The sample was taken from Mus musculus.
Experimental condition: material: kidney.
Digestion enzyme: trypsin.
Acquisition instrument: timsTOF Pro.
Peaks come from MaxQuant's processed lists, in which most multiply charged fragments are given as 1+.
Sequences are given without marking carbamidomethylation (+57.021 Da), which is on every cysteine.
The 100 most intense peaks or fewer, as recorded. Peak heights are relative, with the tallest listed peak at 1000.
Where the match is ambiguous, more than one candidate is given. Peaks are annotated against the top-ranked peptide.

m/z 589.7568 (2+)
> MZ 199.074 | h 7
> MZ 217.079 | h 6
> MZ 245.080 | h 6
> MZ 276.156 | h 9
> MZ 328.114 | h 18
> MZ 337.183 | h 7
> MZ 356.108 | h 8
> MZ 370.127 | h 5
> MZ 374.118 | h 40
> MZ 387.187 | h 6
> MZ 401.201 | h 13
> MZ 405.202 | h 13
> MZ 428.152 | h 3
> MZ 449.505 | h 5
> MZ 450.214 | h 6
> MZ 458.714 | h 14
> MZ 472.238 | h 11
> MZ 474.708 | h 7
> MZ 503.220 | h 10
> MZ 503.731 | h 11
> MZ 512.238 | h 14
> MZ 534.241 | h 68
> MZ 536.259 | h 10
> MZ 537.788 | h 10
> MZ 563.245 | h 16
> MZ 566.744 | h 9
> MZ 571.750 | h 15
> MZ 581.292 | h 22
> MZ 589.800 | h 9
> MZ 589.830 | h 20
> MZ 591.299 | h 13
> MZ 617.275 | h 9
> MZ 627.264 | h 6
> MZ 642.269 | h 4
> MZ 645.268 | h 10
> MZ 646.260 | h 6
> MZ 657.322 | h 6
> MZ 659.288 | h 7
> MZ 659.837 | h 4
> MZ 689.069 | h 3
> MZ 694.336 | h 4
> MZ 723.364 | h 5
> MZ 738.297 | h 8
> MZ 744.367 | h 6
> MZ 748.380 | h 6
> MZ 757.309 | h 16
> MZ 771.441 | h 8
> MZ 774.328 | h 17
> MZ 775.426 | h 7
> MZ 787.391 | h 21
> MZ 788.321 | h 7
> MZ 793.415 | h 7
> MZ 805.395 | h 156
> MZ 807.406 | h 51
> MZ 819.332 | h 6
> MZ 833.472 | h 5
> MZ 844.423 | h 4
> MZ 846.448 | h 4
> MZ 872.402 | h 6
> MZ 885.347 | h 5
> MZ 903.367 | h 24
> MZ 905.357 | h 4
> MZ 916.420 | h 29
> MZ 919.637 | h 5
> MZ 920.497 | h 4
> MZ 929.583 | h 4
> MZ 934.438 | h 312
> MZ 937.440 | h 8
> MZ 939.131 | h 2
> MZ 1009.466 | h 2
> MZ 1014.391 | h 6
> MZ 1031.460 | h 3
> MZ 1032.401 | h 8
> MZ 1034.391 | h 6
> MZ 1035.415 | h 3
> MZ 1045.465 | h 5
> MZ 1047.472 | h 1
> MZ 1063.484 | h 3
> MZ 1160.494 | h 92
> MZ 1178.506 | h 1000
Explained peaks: 276.156 is y(2) | 405.202 is y(3) | 534.241 is y(4) | 748.380 is y(5) | 805.395 is y(6) | 934.438 is y(7) | 1063.484 is y(8) | 245.080 is b(2) | 374.118 is b(3) | 645.268 is b(5) | 774.328 is b(6) | 903.367 is b(7) | 1032.401 is b(8) | 387.187 is y(3)-18 | 787.391 is y(6)-18 | 916.420 is y(7)-18 | 458.714 is y(7)-18^2 | 1045.465 is y(8)-18 | 356.108 is b(3)-18 | 627.264 is b(5)-18 | 885.347 is b(7)-18 | 1014.391 is b(8)-18 | 217.079 is a(2) | 617.275 is a(5) | 1178.506 is parent | 401.201 is internal-EGK(+86.04)
Peptide matches:
1. DEEGK(+86.04)EEEK, good, 85%
PTMs: hydroxyisobutyrylation on K5; Calculated mass: 1177.4986 Da; Mass error: +0.3 ppm; Share of listed intensity explained: 77%; Bonds covered: 8 of 8; From protein: Calnexin (Canx, P35564); Location: 527-535; Taxon: Mus musculus; Order not fixed by the main ion series: none